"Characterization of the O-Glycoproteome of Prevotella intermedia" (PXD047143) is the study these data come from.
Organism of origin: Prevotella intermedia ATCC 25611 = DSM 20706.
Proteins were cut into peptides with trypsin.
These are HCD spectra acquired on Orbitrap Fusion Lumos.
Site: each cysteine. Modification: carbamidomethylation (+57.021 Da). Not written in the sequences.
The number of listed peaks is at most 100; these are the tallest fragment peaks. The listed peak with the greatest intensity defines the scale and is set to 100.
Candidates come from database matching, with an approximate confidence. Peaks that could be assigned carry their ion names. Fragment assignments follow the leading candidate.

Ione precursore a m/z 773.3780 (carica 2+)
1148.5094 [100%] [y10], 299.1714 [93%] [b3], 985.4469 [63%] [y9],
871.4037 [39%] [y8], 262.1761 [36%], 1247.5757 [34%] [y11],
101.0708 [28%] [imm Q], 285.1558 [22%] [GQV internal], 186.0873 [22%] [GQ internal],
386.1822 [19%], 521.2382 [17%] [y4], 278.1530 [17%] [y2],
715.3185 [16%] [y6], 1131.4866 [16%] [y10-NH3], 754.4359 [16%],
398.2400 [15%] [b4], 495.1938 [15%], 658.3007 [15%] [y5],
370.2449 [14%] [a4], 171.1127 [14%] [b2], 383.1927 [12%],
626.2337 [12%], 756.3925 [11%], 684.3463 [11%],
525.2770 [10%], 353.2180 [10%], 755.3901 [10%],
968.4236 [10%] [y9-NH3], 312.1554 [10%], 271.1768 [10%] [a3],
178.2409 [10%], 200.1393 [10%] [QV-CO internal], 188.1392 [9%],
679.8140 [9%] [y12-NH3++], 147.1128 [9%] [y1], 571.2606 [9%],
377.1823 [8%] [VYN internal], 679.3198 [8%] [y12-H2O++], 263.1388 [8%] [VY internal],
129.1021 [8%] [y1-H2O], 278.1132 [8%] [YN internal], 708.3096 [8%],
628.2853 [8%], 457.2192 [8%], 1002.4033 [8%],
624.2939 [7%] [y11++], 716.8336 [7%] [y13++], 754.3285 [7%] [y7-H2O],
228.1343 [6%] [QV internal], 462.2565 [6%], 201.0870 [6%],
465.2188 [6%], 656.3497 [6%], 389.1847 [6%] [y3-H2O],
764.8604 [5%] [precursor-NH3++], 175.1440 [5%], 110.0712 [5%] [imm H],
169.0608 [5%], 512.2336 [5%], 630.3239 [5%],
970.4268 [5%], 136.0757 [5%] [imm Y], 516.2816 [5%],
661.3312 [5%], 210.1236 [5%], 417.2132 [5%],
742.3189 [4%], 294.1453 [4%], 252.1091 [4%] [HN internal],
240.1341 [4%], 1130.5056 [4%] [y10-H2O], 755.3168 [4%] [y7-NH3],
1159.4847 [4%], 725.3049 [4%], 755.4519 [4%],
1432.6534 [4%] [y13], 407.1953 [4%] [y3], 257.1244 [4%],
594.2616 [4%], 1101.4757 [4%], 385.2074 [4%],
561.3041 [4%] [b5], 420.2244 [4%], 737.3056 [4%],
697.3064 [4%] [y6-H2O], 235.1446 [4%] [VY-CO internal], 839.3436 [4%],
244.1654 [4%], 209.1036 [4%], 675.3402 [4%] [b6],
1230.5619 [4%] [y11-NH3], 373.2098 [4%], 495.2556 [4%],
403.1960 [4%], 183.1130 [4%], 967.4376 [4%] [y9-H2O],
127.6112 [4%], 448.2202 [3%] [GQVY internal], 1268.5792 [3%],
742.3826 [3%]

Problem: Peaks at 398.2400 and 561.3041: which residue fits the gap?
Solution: Difference 163.0641, in line with tyrosine (Y) (residue mass 163.0633).

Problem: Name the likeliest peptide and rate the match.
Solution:
1. IGQVYNVGGHNEMK | 0.99

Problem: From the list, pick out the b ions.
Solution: b2, b3, b4, b5 and b6.

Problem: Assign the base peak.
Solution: m/z 1148.5094 corresponds to y10, i.e. the last 10 residues (YNVGGHNEMK), charge 1+.

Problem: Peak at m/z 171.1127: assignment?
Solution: The peak at m/z 171.1127 is b2: the first 2 residues (IG), charge 1+.